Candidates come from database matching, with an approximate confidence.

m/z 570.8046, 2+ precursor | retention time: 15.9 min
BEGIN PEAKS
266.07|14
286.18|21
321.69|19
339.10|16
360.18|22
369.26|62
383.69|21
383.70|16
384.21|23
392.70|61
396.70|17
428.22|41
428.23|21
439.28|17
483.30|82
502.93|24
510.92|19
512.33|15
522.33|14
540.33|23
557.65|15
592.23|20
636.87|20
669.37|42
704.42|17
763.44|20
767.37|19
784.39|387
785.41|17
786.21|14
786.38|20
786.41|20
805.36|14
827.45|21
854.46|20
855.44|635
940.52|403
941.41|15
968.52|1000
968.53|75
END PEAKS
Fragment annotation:
* 286.18 = y3
* 369.26 = b3
* 483.30 = b4
* 540.33 = b5
* 669.37 = b6
* 784.39 = b7
* 392.70 = b7++
* 855.44 = b8
* 428.22 = b8++
* 968.52 = b9
* 767.37 = b7-NH3
* 383.69 = b7-H2O++
* 512.33 = a5
* 940.52 = a9
Best candidate: RIVNGEDAIPG
Conf.: 0.99
Modifications: none
Elemental formula: C48H81N15O17
Theoretical neutral mass: 1139.5935 Da
Error: +1.0 ppm
Explained intensity: 84%
Bond coverage: 7 of 10
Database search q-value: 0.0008
Precursor neutral mass: 1139.595 Da

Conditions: The sample analysed here came from Mus musculus. Experimental condition: material: pancreas; extract: endogenous peptide extract. Enzyme: none (no digestion step). Mass spectrometer: timsTOF HT.